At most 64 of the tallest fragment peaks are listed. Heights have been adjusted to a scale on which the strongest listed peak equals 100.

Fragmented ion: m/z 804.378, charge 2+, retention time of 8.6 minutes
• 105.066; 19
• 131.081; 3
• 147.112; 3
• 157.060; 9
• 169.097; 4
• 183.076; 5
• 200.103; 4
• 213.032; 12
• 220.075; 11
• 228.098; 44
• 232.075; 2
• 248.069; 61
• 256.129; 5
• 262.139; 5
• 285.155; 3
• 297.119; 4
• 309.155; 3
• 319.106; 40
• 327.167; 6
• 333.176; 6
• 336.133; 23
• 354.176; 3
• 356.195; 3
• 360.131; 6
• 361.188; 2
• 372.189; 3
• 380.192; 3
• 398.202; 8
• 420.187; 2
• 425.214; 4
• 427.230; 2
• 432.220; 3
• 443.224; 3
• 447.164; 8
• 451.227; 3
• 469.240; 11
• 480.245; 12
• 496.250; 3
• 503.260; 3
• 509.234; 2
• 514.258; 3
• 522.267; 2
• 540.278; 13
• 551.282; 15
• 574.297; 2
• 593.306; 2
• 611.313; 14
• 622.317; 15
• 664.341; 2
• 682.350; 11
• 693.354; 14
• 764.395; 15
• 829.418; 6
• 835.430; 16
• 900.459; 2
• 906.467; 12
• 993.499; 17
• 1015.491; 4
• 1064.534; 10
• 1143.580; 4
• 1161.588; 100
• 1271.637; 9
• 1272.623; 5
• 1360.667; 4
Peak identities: [(147.112, "y1"), (262.139, "y2"), (333.176, "y3"), (480.245, "y4"), (551.282, "y5"), (622.317, "y6"), (693.354, "y7"), (764.395, "y8"), (835.430, "y9"), (906.467, "y10"), (993.499, "y11"), (1064.534, "y12"), (1161.588, "y13"), (248.069, "b2"), (319.106, "b3"), (447.164, "b4"), (1143.580, "y13-H2O"), (1271.637, "y14-H2O"), (1272.623, "y14-NH3"), (220.075, "a2"), (169.097, "internal PA"), (200.103, "internal AQ"), (232.075, "internal C[+57.0215]A"), (256.129, "internal PAS"), (285.155, "internal AAAA"), (327.167, "internal PASA"), (360.131, "internal C[+57.0215]AQ"), (361.188, "internal AAAF"), (398.202, "internal PASAA"), (469.240, "internal PASAAA")]
Ranked matches:
- SC[+57.0215]AQPASAAAAAAFADK: 99%
Modified residues: carbamidomethylation on C2; Molecular formula: C67H106N20O24S; Share of listed intensity explained: 65%; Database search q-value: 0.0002; Measured neutral mass: 1606.741 Da; Order taken from the database: S1-C2

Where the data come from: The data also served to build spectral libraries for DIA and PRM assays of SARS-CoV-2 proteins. Protein cleavage by trypsin. Note that the instrument was Orbitrap Fusion Lumos.